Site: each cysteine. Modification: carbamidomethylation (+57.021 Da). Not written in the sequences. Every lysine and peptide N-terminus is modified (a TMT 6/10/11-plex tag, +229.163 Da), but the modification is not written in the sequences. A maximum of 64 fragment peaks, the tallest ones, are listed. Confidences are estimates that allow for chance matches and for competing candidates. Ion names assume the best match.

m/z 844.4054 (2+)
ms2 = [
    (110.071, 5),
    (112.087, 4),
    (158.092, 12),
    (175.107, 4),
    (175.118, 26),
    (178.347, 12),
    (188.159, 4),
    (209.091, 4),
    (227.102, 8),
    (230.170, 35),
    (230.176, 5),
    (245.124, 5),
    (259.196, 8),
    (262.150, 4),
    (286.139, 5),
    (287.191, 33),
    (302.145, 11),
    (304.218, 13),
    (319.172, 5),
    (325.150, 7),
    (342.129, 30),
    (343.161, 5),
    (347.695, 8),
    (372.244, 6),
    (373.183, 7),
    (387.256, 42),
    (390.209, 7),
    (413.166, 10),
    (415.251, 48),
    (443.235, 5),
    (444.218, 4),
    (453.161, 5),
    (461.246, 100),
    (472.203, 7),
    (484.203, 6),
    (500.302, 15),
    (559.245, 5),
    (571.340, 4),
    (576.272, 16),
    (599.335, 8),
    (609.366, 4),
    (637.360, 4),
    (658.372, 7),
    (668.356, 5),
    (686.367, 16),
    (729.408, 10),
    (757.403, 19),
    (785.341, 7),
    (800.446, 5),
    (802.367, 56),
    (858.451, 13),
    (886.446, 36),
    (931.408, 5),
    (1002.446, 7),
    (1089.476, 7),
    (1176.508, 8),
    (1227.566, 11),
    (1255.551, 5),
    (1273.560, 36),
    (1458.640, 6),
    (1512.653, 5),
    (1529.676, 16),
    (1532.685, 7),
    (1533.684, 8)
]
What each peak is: 175.118 is y1 +R | 262.150 is y2 +S | 319.172 is y3 +G | 390.209 is y4 +A | 461.246 is y5 +A | 576.272 is y6 +D | 802.367 is y8 +PE | 931.408 is y9 +E | 1002.446 is y10 +A | 1089.476 is y11 +S | 1176.508 is y12 +S | 1273.560 is y13 +P | 287.191 is b1 +G | 415.251 is b2 +Q | 599.335 is b4 +PS | 686.367 is b5 +S | 757.403 is b6 +A | 886.446 is b7 +E | 1227.566 is b10 +PED | 158.092 is y1-NH3 | 245.124 is y2-NH3 | 302.145 is y3-NH3 | 373.183 is y4-NH3 | 443.235 is y5-H2O | 444.218 is y5-NH3 | 559.245 is y6-NH3 | 785.341 is y8-NH3 | 1255.551 is y13-H2O | 668.356 is b5-H2O | 259.196 is a1 | 387.256 is a2 | 571.340 is a4 | 658.372 is a5 | 729.408 is a6 | 858.451 is a7 | 209.091 is internal-EP-H2O | 227.102 is internal-EP | 342.129 is internal-PED | 343.161 is internal-PSSA | 413.166 is internal-PEDA | 472.203 is internal-PSSAE | 484.203 is internal-PEDAA | 112.087 is imm R-NH3 | 230.170 is cleaved tag
Peptide call: GQPSSAEPEDAAGSR
Assignment confidence: 99%
Mods: only the fixed ones | Molecular formula: C65[13C]4H111N20[15N]O28 | Calculated monoisotopic mass: 1686.8012 Da | Matched intensity: 83% | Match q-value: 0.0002 | From protein: Tumor necrosis factor alpha-induced protein 2 (TNFAIP2, Q03169) | Location: 55-69 | Species: Homo sapiens | Neutral mass: 1686.796 Da

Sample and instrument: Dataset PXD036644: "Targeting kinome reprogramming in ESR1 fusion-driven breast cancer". Species listed for the study: Homo sapiens and Mus musculus. Conditions of this sample: material: patient-derived xenograft tumor; clinical group: ER-positive breast cancer; fraction: 04. Cleavage enzyme: trypsin. Fragmentation was carried out by HCD, with LTQ Orbitrap as the instrument.